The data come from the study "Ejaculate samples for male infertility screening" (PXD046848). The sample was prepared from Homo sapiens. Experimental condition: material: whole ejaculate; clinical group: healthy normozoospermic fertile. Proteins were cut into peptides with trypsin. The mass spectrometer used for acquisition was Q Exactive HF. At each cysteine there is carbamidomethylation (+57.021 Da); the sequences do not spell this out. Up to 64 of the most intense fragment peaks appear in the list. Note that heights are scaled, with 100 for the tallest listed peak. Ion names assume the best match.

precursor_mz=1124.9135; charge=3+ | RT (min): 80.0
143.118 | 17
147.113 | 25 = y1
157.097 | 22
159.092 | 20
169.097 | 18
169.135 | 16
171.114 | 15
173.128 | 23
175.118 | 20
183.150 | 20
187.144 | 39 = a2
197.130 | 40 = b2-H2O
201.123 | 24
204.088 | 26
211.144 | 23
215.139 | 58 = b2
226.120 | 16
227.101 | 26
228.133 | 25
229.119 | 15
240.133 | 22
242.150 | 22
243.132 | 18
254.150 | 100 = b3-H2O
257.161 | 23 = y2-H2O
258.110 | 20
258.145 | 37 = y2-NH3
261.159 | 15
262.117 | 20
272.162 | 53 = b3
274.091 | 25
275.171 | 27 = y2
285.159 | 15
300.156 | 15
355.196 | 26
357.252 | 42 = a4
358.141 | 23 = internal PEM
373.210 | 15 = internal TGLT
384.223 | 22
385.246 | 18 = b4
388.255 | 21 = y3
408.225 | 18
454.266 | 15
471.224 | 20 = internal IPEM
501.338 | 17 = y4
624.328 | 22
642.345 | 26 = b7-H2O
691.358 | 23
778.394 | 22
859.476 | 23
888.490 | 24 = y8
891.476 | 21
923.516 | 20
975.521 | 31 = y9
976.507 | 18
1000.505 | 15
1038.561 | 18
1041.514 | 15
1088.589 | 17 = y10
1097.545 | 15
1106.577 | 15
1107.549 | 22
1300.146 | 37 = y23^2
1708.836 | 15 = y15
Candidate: LTGLTSSIPEMILGHLFSQEELSGNSELIQK selected as M+1
Certainty: fairly confident, 90%
Mods: none | Backbone bonds with an ion: 12 of 30 | Source protein: Protein NDRG2 (NDRG2, Q9UN36) | Protein's organism: Homo sapiens | Order taken from the database: L1-T2, T5-I8, P9-L16, F17-E21, G24-E27